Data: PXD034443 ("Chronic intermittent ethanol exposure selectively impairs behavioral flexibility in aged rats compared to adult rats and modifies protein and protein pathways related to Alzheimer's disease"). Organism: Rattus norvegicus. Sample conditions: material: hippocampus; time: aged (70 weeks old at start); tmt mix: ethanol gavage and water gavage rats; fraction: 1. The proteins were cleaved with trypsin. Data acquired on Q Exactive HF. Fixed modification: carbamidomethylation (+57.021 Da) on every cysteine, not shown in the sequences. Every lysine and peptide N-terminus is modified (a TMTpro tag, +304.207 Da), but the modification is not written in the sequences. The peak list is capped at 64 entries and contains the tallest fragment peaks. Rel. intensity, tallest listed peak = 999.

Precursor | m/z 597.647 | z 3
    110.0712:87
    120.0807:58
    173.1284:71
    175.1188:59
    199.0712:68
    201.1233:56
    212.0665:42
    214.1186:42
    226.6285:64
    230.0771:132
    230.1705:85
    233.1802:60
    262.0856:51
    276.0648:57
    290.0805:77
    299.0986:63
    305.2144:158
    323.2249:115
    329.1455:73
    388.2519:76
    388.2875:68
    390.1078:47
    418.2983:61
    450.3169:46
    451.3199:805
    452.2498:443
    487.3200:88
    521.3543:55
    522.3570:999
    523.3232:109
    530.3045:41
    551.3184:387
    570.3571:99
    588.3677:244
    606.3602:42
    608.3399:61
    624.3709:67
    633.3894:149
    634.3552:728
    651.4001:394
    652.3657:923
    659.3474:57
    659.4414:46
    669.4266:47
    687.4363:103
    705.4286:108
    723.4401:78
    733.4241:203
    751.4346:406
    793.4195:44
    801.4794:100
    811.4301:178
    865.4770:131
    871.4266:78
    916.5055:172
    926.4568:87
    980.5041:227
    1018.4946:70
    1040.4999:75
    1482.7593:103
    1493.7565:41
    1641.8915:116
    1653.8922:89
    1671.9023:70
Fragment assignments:
173.1284 → internal VT-CO
201.1233 → internal VT
214.1186 → internal VN
230.0771 → internal ND
262.0856 → internal CE-CO
276.0648 → internal DC
290.0805 → internal CE
305.2144 → cleaved tag
329.1455 → internal VND
390.1078 → internal NDC
451.3199 → y1
452.2498 → b1
487.3200 → b2-CH4SO
522.3570 → y2
523.3232 → a2
551.3184 → b2
588.3677 → b3-CH4SO
624.3709 → a3
633.3894 → y3-H2O
634.3552 → b3-H2O
651.4001 → y3
652.3657 → b3
687.4363 → b4-CH4SO
723.4401 → a4
733.4241 → b4-H2O
751.4346 → b4
793.4195 → y4-H2O
801.4794 → b5-CH4SO
811.4301 → y4
865.4770 → b5
916.5055 → b6-CH4SO
926.4568 → y5
980.5041 → b6
1040.4999 → y6
Rank 1: M[Oxidation]VTVNDCEAK
Posterior probability: 0.99
PTMs: oxidation on M1; Formula: C62[13C]14H129N15[15N]4O25S2; Share of listed intensity explained: 79%; From protein: Sodium- and chloride-dependent GABA transporter 3 (Slc6a11, P31647); Location: 601-610; Observed mass: 1789.919 Da; Residues the ladder does not order: none